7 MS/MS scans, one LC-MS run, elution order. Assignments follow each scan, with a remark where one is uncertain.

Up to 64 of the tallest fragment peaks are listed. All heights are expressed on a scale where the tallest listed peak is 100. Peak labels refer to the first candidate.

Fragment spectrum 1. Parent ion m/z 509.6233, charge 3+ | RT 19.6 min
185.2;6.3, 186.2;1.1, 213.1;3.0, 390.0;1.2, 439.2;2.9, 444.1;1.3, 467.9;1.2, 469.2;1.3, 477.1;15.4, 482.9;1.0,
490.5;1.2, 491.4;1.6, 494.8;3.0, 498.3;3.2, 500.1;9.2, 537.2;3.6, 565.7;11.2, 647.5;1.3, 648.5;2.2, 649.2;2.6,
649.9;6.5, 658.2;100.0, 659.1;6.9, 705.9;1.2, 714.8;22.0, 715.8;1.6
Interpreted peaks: y9^2 at 565.7, y11^2 at 658.2, y11^3 at 439.2, y12^2 at 714.8, b2 at 213.1, a2 at 185.2, y12^3 or b5-18 at 477.1
Ranking:
#1 VLGKPK[Carbamidomethyl]QEELNSK: doubtful, 35%
#2 VLGK[Carbamidomethyl]PKQEELNSK: doubtful, 20%
#3 VLGKPKQE[Carbamidomethyl]ELNSK: doubtful, 10%
#4 something else: doubtful, 35%
Positional isomers that this scan does not fully resolve.

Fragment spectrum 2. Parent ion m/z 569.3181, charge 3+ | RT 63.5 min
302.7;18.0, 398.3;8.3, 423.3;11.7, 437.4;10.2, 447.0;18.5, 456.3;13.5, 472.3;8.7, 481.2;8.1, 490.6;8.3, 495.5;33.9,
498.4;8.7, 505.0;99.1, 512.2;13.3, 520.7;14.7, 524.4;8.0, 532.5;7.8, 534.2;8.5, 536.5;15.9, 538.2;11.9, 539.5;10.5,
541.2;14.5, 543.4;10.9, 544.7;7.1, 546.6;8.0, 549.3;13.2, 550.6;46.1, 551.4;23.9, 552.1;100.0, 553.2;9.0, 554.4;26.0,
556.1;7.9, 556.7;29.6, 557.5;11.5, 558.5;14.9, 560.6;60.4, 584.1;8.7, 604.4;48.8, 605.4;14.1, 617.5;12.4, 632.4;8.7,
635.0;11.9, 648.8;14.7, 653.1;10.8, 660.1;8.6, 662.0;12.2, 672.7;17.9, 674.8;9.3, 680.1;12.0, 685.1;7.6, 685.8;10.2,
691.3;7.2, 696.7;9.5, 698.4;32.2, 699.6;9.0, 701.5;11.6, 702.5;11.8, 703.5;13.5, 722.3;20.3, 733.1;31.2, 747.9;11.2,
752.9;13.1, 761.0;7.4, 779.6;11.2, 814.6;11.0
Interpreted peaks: y5 at 604.4, y7 at 814.6, y8^2 at 456.3, y9^2 at 505.0, y10^2 at 554.4, y12^2 at 703.5, y13^2 at 761.0, y14^3 at 550.6, b6 at 698.4, b7^2 at 398.3, b8^2 at 447.0, b9^2 at 495.5, b10^2 at 552.1, y5 isotope at 605.4, b6 isotope at 699.6
Ranking:
#1 GQDIK[Carbamidomethyl]VPPPLPQFGR: tentative, 60%
#2 GQD[Carbamidomethyl]IKVPPPLPQFGR: doubtful, 10%
#3 something else: doubtful, 30%
Positional isomers that this scan does not fully resolve.

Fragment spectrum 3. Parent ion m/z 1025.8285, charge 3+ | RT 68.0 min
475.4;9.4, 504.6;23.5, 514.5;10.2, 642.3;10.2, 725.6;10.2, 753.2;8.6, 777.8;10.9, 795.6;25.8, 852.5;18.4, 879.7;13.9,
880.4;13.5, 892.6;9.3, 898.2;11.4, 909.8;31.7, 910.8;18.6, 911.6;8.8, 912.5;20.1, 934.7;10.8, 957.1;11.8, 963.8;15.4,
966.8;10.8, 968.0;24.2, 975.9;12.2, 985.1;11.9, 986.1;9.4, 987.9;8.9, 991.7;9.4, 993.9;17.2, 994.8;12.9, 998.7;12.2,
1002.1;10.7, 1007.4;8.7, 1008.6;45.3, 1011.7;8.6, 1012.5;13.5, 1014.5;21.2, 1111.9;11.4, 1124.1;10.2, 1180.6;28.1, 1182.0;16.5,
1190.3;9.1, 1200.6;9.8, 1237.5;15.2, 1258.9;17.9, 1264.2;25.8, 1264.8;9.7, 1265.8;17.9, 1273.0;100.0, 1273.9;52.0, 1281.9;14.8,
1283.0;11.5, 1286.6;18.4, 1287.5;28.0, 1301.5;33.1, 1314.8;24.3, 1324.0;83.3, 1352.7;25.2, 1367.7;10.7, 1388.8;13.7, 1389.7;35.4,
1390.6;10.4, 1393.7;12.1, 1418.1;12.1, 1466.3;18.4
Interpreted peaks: y4 at 504.6, y7 at 795.6, y8 at 909.8, y12 at 1281.9, y17^2 at 963.8, y23^2 at 1273.0, y25^2 at 1388.8, b11 at 1265.8, b12 at 1393.7, b13^2 at 777.8, b15^2 at 898.2, b4-18 at 514.5, y8 isotope at 910.8, y12 isotope at 1283.0
Ranking:
#1 NK[Carbamidomethyl]MTPSGYTLDQC[Carbamidomethyl]IQTGVDNPGHPFIK: doubtful, 20%
#2 [Carbamidomethyl]-NKMTPSGYTLDQC[Carbamidomethyl]IQTGVDNPGHPFIK: doubtful, 15%
#3 something else: leaning, 65%
Positional isomers that this scan does not fully resolve.

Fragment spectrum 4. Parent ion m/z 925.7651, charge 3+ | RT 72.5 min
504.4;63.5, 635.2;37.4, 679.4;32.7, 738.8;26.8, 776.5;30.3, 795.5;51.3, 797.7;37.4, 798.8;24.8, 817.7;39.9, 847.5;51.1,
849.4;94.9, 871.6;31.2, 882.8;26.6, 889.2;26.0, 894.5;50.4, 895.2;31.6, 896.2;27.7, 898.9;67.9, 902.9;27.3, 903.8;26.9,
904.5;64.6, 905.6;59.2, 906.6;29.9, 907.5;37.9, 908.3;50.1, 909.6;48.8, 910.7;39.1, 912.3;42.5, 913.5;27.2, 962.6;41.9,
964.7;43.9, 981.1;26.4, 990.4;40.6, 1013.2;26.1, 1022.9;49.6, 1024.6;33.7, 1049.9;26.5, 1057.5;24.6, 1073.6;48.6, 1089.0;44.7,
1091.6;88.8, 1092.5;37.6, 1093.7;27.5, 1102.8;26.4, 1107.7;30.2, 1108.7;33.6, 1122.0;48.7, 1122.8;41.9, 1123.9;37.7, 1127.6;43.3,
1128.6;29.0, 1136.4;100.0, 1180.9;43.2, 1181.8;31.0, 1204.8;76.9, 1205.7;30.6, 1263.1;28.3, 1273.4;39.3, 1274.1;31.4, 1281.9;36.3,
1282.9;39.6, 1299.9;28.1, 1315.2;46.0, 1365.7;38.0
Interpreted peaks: y4 at 504.4, y7 at 795.5, y8 at 909.6, y9 at 1024.6, y11 at 1180.9, y12 at 1281.9, b21^2 at 1136.4, y11 isotope at 1181.8
Ranking:
#1 M[Oxidation]TPSGYTLDQ[Ammonia-loss]C[Carbamidomethyl]IQTGVDNPGHPFIK: doubtful, 20%
#2 M[Oxidation]TPSGYTLDQC[Carbamidomethyl]IQ[Ammonia-loss]TGVDNPGHPFIK: doubtful, 15%
#3 something else: leaning, 65%
Positional isomers that this scan does not fully resolve.

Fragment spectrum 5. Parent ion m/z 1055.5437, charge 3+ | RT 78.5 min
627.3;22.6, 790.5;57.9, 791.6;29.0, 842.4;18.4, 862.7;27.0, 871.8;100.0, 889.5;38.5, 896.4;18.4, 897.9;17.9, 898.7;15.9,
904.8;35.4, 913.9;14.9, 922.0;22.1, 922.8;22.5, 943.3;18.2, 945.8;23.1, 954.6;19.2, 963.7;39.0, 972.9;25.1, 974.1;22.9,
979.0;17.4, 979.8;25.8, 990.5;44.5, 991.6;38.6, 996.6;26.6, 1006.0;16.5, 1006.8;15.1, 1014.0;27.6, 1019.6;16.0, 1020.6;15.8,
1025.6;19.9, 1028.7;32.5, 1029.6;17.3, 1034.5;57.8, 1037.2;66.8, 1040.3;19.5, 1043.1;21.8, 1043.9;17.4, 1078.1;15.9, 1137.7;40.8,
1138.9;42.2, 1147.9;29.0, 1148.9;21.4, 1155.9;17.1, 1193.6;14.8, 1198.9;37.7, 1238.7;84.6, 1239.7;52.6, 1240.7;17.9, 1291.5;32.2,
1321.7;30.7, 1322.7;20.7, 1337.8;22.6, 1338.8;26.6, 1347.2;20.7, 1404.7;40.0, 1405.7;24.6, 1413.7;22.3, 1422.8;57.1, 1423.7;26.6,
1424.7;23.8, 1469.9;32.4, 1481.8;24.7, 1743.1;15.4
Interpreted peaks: y6 at 627.3, y7 at 790.5, y8 at 889.5, y9 at 990.5, y10 at 1137.7, y11 at 1238.7, y12 at 1337.8, y14 at 1481.8, y16^2 at 871.8, y17^2 at 922.0, y22^2 at 1198.9, y24^2 at 1291.5, y26^2 at 1413.7, y27^2 at 1469.9, b11 at 1193.6, b21^2 at 1138.9, y7 isotope at 791.6, y11 isotope at 1239.7
Ranking:
#1 ILLDQGQ[Deamidated]THSVETPYGSVTFTVYGTPKPK: tentative, 50%
#2 ILLDQ[Deamidated]GQTHSVETPYGSVTFTVYGTPKPK: doubtful, 30%
#3 ILLDQGQTHSVETPYGSVTFTVYGTPKPK with an M+1 precursor: doubtful, 5%
#4 something else: doubtful, 15%

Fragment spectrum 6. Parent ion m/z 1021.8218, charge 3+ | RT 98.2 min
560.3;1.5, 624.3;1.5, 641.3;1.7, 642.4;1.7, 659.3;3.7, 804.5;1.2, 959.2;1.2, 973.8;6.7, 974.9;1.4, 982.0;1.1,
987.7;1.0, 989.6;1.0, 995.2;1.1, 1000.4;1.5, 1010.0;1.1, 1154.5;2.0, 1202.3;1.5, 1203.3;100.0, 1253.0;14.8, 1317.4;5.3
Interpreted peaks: nothing assigned
Ranking: unassigned

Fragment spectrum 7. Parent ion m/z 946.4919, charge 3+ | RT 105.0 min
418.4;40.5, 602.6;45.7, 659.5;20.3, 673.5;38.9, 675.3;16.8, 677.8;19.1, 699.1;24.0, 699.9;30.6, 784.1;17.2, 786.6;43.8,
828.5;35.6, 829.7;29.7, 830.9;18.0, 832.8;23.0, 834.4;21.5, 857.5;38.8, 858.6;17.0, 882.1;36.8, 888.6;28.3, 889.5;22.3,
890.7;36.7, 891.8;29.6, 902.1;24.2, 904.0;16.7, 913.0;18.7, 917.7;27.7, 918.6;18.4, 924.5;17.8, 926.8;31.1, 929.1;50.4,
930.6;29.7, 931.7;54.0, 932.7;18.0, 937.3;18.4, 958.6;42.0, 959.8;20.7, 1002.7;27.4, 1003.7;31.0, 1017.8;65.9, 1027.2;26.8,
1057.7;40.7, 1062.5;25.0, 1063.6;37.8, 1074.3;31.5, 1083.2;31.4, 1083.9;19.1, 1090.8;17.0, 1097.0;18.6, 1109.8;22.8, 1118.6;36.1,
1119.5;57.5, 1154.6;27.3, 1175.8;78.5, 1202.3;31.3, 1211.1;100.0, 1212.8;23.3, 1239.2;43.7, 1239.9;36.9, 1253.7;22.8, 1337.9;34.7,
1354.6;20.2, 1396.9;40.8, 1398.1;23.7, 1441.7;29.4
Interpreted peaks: y4 at 418.4, y6 at 602.6, y7 at 673.5, y8 at 786.6, y9 at 857.5, y10 at 958.6, y11 at 1057.7, y14 at 1396.9, y14^2 at 699.1, b10 at 1154.6, b11 at 1253.7, b12 at 1354.6, b13 at 1441.7, b20^2 at 1083.2, b21^2 at 1118.6, b24^2 at 1239.2, b21-18^2 at 1109.8, y9 isotope at 858.6, y10 isotope at 959.8, y14 isotope at 1398.1
Ranking:
#1 NDANPETH[Carbamidomethyl]AFVTSPEIVTALAIAGTLK: doubtful, 35%
#2 NDANPE[Carbamidomethyl]THAFVTSPEIVTALAIAGTLK: doubtful, 10%
#3 ND[Carbamidomethyl]ANPETHAFVTSPEIVTALAIAGTLK: doubtful, 10%
#4 [Carbamidomethyl]-NDANPETHAFVTSPEIVTALAIAGTLK: doubtful, 10%
#5 something else: doubtful, 35%
Positional isomers that this scan does not fully resolve.

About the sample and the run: Biological source: Mus musculus. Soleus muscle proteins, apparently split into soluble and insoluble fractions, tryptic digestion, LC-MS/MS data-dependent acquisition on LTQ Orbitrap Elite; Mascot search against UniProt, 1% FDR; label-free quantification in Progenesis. The digest was prepared with trypsin. MS/MS on LTQ Orbitrap Elite, fragmentation by CID. Expect fragment mass errors of up to 0.5 m/z.